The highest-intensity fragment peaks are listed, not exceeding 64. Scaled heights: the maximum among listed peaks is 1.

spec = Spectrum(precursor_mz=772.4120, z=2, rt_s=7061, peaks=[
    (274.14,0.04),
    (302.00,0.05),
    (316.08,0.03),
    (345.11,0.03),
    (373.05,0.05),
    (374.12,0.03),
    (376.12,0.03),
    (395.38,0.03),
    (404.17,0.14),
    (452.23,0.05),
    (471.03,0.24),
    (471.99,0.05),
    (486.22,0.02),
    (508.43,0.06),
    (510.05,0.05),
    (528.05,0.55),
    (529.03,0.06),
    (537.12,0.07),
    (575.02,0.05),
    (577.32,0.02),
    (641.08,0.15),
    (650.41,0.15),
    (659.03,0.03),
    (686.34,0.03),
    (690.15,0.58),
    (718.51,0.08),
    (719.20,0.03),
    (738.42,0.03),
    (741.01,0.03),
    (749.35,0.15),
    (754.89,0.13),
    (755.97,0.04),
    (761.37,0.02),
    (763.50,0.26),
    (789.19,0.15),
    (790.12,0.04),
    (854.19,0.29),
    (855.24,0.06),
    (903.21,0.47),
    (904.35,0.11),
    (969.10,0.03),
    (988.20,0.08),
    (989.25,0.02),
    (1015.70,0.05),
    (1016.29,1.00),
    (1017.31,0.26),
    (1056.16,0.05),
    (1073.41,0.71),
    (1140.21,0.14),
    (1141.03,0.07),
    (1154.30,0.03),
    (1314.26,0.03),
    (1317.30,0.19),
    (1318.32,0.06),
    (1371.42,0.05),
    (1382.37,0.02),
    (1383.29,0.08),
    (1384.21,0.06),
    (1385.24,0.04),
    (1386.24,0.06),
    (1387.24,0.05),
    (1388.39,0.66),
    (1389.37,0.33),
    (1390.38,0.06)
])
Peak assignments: b(7) = 1016.29 | b(8) = 1073.41 | b(11) = 1388.39 | b(4) = 690.15 | y(5) = 528.05 | b(6) = 903.21 | b(11) iso1 = 1389.37 | y(8) = 854.19 | b(7) iso1 = 1017.31 | precursor-18^2+ = 763.50 | y(4) = 471.03 | b(10) = 1317.30 | b(5) = 789.19 | y(6) = 641.08 | y(11) = 1140.21 | b(1) = 404.17 | b(6) iso1 = 904.35 | y(11) iso1 = 1141.03 | b(10) iso1 = 1318.32 | y(5) iso1 = 529.03 | y(8) iso1 = 855.24 | y(5)-18 = 510.05 | b(3) = 575.02 | b(11)-17 = 1371.42 | y(4) iso1 = 471.99 | b(5) iso1 = 790.12 | a(1) = 376.12
Leading candidate: [+304.2071]-VGNDVNIGPFAH - very high, 99%
Calculated monoisotopic mass: 1542.8115 Da | Mass error: -1.3 ppm | Matched intensity: 78% | Cleavages seen: 9 of 11 | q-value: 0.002 | Order taken from the database: G2-N3, P9-F10

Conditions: The biological source of the sample is Bacillus phage SPO1. Infected lysate plus ligand (200 µM) heated 48–58 °C; soluble fraction reduced, alkylated, precipitated, trypsin/LysC digested, TMTpro 16-plex labelled, pooled, high-pH fractionated (6); Orbitrap Eclipse with FAIMS, 180-min nanoLC, SPS-MS3 quantification. Sample conditions: material: phage-infected cell lysate; extract: soluble protein after heat treatment (PISA); multiplexed conditions: buffer control, 3′3′-cGAMP 200 µM, 3′3′-cGG 200 µM; heat gradient 48–58 °C. Digest: trypsin. Mass spectrometer: Orbitrap Eclipse. Fragmentation method: CID. Fragment tolerance: 0.5 m/z.